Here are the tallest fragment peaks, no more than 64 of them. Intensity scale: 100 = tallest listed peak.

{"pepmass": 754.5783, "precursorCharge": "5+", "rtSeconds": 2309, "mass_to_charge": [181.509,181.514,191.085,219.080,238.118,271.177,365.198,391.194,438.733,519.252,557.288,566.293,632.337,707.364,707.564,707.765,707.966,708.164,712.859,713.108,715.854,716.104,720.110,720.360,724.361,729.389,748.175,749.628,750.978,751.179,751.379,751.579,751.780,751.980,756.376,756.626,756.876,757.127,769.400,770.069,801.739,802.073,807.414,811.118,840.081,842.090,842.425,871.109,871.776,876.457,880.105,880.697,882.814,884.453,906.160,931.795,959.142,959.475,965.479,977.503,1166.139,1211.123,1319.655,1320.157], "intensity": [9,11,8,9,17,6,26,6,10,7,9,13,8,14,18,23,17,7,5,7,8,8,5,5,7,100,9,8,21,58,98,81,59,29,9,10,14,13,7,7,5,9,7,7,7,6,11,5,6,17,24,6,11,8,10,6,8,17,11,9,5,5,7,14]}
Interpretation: MSPFMAADKITKPLLLVHGEDDNNPGTFPLQSER (0.90)
Monoisotopic mass: 3767.8651 Da; Explained intensity: 60%; Bonds covered: 9 of 33; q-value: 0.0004; Protein: Probable glutamyl endopeptidase, chloroplastic (CHLRE_07g313122v5, A0A2K3DII0); Observed mass: 3767.855 Da; Order taken from the database: M1-S2, P3-N23, P25-G26, S32-R34
Fragment assignments: y3 = 391.194, y4 = 519.252, y5 = 632.337, y6 = 729.389, y6++ = 365.198, y7 = 876.457, y7++ = 438.733, y8 = 977.503, y10++ = 566.293, b2 = 219.080, b23+++ = 842.090, b24++ = 1319.655, b24+++ = 880.105, y10-H2O++ = 557.288, a2 = 191.085, parent-H2O^5 = 750.978, parent-NH3^5 = 751.179, parent-NH3^5 isotope = 751.379, parent-NH3^5 2nd isotope = 751.579, parent-NH3^5 3rd isotope = 751.780, b23+++ isotope = 842.425, b24++ isotope = 1320.157

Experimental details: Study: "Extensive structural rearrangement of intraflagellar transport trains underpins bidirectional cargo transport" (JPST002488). Species of origin: Chlamydomonas reinhardtii. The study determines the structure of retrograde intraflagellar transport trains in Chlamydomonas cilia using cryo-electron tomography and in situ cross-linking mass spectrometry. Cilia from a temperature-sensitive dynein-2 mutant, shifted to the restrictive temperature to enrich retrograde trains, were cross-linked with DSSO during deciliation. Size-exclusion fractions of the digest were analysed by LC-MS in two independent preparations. The sample: strain: CC-4422 (dhc1b-3, mt+); genotype: dhc1b-3 temperature-sensitive dynein-2 heavy chain mutant; material: cilia; treatment: 34 °C for 10 hours, in situ DSSO cross-linking; medium: Tris-acetate-phosphate (TAP); extract: DSSO cross-linked peptides, size exclusion chromatography fraction; fraction: SEC A4. Protein digestion was performed with trypsin. Run on Orbitrap Eclipse.